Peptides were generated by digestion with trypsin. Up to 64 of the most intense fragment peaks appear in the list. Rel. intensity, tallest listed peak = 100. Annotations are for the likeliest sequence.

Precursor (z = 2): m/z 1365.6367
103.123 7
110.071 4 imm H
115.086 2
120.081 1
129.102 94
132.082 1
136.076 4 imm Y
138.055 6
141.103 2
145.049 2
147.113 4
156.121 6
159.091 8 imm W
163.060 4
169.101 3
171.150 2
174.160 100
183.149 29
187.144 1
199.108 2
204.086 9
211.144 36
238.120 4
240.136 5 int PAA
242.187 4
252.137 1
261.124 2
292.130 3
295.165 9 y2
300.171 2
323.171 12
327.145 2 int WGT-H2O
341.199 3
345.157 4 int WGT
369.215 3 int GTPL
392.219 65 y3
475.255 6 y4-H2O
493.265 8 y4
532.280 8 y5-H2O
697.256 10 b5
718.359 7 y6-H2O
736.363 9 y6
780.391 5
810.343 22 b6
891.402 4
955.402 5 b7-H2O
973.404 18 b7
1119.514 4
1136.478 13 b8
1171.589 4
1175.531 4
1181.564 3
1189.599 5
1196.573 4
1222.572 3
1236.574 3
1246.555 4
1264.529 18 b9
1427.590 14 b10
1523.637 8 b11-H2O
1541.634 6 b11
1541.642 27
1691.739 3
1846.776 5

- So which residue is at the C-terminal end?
  Tyrosine, written Y.

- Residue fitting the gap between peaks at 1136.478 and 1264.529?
  Gap 128.051: glutamine (Q), residue mass 128.059.

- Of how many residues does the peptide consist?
  Number of residues: 22.

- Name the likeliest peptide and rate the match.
  1. EEDWHLYYQYNPAATIWGTPLY (high)

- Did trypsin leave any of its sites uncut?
  No missed sites.

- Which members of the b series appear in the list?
  b5, b6, b7, b8, b9, b10 and b11.

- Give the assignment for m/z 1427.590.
  The ion b10 gives the peak at m/z 1427.590; it corresponds to the first 10 residues (EEDWHLYYQY), charge 1+.